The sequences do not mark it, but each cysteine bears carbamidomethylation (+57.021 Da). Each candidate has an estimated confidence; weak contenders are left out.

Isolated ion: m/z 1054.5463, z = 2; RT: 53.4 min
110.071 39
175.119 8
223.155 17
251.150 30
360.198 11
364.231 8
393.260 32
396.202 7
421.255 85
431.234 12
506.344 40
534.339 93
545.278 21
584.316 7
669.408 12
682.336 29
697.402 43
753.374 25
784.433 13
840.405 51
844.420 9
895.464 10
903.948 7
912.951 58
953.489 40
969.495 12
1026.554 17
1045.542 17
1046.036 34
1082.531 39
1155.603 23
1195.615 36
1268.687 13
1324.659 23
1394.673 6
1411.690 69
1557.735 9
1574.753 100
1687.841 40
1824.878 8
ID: GLIHLYSELELSAHNAANR
Confidence: 0.99
Molecular formula: C92H146N28O29
Monoisotopic mass: 2107.0811 Da
Precursor mass error: -1.4 ppm
Explained intensity: 98%
Backbone bonds with an ion: 16 of 18
Source protein: Amyloid beta precursor protein binding family B member 1 (APBB1, O00213)
Location: 112-130
Organism: Homo sapiens
Precursor neutral mass: 2107.078 Da
Assigned peaks: 110.071 immonium H, 175.119 y1, 223.155 internal-IH-CO, 251.150 internal-IH, 360.198 y3, 364.231 internal-LIH, 393.260 a4, 421.255 b4, 431.234 y4, 506.344 a5, 534.339 b5, 545.278 y5, 669.408 a6, 682.336 y6, 697.402 b6, 753.374 y7, 784.433 b7, 840.405 y8, 844.420 y15++, 895.464 b8-H2O, 903.948 y16-H2O++, 912.951 y16++, 953.489 y9, 969.495 y17++, 1026.554 b9, 1045.542 prec-H2O++, 1046.036 prec-NH3++, 1082.531 y10, 1155.603 b10, 1195.615 y11, 1268.687 b11, 1324.659 y12, 1394.673 y13-NH3, 1411.690 y13, 1557.735 y14-NH3, 1574.753 y14, 1687.841 y15

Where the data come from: Taxonomy: Homo sapiens. For digestion, trypsin was used. Fragmentation type: HCD.